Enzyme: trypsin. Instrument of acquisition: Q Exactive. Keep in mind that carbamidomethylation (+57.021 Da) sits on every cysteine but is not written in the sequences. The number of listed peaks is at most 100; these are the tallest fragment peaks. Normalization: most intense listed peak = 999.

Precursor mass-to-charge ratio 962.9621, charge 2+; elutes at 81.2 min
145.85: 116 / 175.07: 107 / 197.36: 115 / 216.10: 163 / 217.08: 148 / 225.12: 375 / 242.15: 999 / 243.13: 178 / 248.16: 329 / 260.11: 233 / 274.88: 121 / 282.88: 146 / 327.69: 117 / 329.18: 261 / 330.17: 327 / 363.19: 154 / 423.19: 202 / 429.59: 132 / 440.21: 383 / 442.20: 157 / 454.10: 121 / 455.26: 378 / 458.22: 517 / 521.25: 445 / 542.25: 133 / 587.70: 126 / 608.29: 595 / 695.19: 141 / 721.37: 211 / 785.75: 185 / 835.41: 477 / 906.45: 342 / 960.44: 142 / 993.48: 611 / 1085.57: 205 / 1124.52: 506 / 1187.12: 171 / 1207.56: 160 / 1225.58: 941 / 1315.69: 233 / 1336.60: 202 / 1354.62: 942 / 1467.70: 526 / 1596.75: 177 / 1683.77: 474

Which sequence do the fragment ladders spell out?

In neutral form, the 2+ precursor at m/z 962.9621 has a mass of 1923.910 Da.

Reading the y ions from the C-terminus, with water plus a proton (19.018) as the start:
y2 248.16: +229.14 = possibly K + T (order not shown)
y3 363.19: +115.03 = D
y5 521.25: +158.06 = possibly A + S, or G + T (order not shown)
y6 608.29: +87.04 = S
y7 721.37: +113.08 = L/I
y8 835.41: +114.04 = N
y9 906.45: +71.04 = A
y10 993.48: +87.03 = S
y11 1124.52: +131.04 = M
y12 1225.58: +101.06 = T
y13 1354.62: +129.04 = E
y14 1467.70: +113.08 = L/I
y15 1596.75: +129.05 = E
y16 1683.77: +87.02 = S
Going from the last y ion to the whole peptide (MH+): 241.15 = possibly L/I + Q (order not shown)

b series, N-terminal residue first, counted from a proton (1.007):
b2 242.15: +241.14 = possibly L/I + Q (order not shown)
b3 329.18: +87.03 = S
b4 458.22: +129.04 = E

So far the sequence reads {241.14}SELETMSANLS{158.06}D{229.14}, with masses in place of the unread parts. L is written for L/I.

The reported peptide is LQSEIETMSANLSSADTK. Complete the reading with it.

241.14 = LQ (calculated 241.143)
158.06 = SA (calculated 158.069)
229.14 = TK (calculated 229.143)
Whole peptide: calculated 1923.910 Da, measured 1923.910.

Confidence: 99%
Ion assignments: 248.16 -> y2 | 363.19 -> y3 | 521.25 -> y5 | 608.29 -> y6 | 721.37 -> y7 | 835.41 -> y8 | 906.45 -> y9 | 993.48 -> y10 | 1124.52 -> y11 | 1225.58 -> y12 | 1354.62 -> y13 | 1467.70 -> y14 | 1596.75 -> y15 | 1683.77 -> y16 | 242.15 -> b2 | 329.18 -> b3 | 458.22 -> b4 | 1207.56 -> y12-18 | 1336.60 -> y13-18 | 225.12 -> b2-17 | 440.21 -> b4-18 | 175.07 -> int SS | 216.10 -> int QS | 217.08 -> int SE | 243.13 -> int EI | 330.17 -> int SEI